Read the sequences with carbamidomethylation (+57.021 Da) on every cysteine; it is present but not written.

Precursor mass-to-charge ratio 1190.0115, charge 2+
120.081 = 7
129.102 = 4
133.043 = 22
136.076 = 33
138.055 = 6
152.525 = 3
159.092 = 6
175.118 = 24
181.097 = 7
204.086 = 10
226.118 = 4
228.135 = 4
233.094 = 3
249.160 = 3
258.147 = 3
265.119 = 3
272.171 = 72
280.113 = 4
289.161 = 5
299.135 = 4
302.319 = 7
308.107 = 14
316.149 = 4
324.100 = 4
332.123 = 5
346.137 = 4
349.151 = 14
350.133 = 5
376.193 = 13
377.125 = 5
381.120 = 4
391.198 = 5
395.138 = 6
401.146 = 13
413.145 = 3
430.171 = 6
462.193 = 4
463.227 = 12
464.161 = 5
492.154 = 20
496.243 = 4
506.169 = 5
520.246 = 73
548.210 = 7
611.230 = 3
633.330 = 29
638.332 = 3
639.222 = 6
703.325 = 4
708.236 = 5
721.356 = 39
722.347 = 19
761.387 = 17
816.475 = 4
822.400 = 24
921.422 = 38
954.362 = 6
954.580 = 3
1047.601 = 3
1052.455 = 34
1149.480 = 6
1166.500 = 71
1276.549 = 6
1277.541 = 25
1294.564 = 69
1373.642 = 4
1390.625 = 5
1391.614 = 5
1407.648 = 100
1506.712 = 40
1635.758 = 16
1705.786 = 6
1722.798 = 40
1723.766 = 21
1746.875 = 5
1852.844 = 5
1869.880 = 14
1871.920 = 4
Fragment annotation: {"imm F": 120.081, "imm C(cam)": 133.043, "imm Y": 136.076, "y(1)+": 175.118, "IGS internal": 258.147, "CF-CO internal": 280.113, "y(2)+": 289.161, "CF internal": 308.107, "SEV internal": 316.149, "YC internal": 324.100, "b(3)-H2O+": 332.123, "GSSN internal": 346.137, "b(3)+": 350.133, "y(3)+": 376.193, "CFS-H2O internal": 377.125, "GYC internal": 381.120, "CFS internal": 395.138, "y(4)+": 463.227, "b(4)-H2O+": 492.154, "y(5)+": 520.246, "y(6)+": 633.330, "b(5)-H2O+": 639.222, "y(7)+": 761.387, "y(8)+": 921.422, "b(8)-H2O+": 954.362, "y(9)+": 1052.455, "y(10)-NH3+": 1149.480, "y(10)+": 1166.500, "y(11)-H2O+": 1276.549, "y(11)-NH3+": 1277.541, "y(11)+": 1294.564, "y(12)-NH3+": 1390.625, "y(12)+": 1407.648, "y(13)+": 1506.712, "y(14)+": 1635.758, "y(15)+": 1722.798, "y(16)-NH3+": 1852.844}
Possible identities: {"EGYCFSEVLQNMCQIGSSNR": 0.99}
Calculated monoisotopic mass: 2378.0090 Da
Matched intensity: 68%
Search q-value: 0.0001
Measured neutral mass: 2378.008 Da

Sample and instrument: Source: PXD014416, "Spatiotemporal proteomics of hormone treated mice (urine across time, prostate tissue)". Organism: Mus musculus. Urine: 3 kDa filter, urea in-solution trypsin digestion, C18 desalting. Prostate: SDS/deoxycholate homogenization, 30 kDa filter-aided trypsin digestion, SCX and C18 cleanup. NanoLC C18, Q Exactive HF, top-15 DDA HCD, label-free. The sample: material: prostate; treatment: untreated; time: 8 weeks. The peptides come from proteins digested with trypsin. Fragmentation by HCD.